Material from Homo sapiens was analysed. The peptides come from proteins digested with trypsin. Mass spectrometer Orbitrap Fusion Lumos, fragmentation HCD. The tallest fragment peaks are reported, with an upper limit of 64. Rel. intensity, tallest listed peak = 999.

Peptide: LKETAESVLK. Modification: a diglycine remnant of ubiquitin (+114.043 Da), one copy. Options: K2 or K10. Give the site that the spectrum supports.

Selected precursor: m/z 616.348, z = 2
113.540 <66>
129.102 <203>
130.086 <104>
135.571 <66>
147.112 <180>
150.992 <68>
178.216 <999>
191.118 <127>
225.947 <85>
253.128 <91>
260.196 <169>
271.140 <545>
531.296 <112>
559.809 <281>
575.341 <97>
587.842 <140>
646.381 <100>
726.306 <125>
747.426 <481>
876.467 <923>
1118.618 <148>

The ions y1+ at 147.112, y7+ at 747.426 and y8+ at 876.467 fit K2 and not K10. The modification is assigned to K2: LK[+114.0429]ETAESVLK.

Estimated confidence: 99%
Assigned peaks: 876.467 y8+; 747.426 y7+; 559.809 y9++; 129.102 y1-H2O+; 147.112 y1+; 260.196 y2+; 1118.618 y9+; 130.086 y1-NH3+; 646.381 y6+; 575.341 y5+